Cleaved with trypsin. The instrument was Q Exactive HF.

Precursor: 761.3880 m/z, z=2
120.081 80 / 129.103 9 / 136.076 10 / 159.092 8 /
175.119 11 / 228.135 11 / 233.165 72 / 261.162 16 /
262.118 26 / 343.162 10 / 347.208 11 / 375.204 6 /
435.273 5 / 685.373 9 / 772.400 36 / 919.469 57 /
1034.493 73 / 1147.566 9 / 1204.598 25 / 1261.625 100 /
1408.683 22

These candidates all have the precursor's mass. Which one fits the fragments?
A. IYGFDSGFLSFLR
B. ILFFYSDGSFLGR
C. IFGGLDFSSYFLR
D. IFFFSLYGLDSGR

IFGGLDFSSYFLR, listed as C. Count of matched b and y ions: 3 for A, 2 for B, 12 for C and 4 for D.

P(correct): 0.99
Marked peaks: 1261.63: y11, 120.08: immonium F, 1034.49: y8, 233.17: a2, 919.47: y7, 772.40: y6, 262.12: int. FGG, 1204.60: y10, 1408.68: y12, 261.16: b2, 228.14: int. GGL, 347.21: a4, 175.12: y1, 136.08: immonium Y, 343.16: int. GGLD, 1147.57: y9, 685.37: y5, 375.20: b4, 435.27: y3